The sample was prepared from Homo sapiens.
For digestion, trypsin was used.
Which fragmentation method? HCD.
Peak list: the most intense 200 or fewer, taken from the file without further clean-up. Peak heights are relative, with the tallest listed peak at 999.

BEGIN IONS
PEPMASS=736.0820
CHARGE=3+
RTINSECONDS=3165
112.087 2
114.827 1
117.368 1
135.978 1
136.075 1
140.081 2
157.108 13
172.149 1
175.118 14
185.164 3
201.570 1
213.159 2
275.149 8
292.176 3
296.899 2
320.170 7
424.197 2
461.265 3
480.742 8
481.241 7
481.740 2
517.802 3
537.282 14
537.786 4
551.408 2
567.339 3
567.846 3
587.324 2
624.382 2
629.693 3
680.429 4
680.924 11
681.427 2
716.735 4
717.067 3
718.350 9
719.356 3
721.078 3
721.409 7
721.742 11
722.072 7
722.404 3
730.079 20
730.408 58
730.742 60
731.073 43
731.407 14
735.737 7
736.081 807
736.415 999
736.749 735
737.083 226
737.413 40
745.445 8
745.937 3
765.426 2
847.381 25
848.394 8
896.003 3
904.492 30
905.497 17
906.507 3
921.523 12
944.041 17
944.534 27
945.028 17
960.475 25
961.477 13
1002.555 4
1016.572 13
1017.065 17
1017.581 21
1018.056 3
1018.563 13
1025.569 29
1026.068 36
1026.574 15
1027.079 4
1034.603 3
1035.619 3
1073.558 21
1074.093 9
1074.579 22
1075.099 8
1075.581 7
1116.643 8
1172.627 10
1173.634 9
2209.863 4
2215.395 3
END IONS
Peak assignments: 175.118 is y1 +R, 921.523 is y8, 461.265 is y8++, 1034.603 is y9 +L, 517.802 is y9++, 567.339 is y10++ +V, 680.429 is y12++ +IL, 944.041 is y17++, 629.693 is y17+++, 1025.569 is y18++ +Y, 320.170 is b2 +RY, 718.350 is b6, 847.381 is b7 +E, 424.197 is b7++, 960.475 is b8 +I, 480.742 is b8++, 1073.558 is b9 +L, 537.282 is b9++, 1172.627 is b10 +V, 1016.572 is b18++, 157.108 is y1-H2O, 904.492 is y8-NH3, 1017.581 is y9-NH3, 1116.643 is y10-NH3, 292.176 is a2, 730.079 is parent-H2O+++, 730.408 is parent-NH3+++, 736.081 is parent+++, 185.164 is internal LV-CO, 213.159 is internal LV, 112.087 is imm R-NH3, 136.075 is imm Y, 481.241 is b8++ 13C, 481.740 is b8++ 13C2, 537.786 is b9++ 13C, 567.846 is y10++ 13C, 719.356 is b6 13C, 730.742 is parent-NH3+++ 13C, 731.073 is parent-NH3+++ 13C2, 731.407 is parent-NH3+++ 13C3, 736.415 is parent+++ 13C, 736.749 is parent+++ 13C2, 737.083 is parent+++ 13C3, 905.497 is y8-NH3 13C, 906.507 is y8-NH3 13C2, 961.477 is b8 13C, 1017.065 is b18++ 13C, 1026.068 is y18++ 13C, 1026.574 is y18++ 13C2, 1027.079 is y18++ 13C3, 1173.634 is b10 13C
Peptide candidates:
1) RYPTAEEILVLGGYLRLSR | 99%
Elemental formula: C100H164N28O28 | Precursor error: -1.3 ppm | Explained intensity: 93% | Bond coverage: 9 of 18 | Protein: Phostensin (PPP1R18, Q6NYC8) | Position in protein: 505-523 | Precursor neutral mass: 2205.224 Da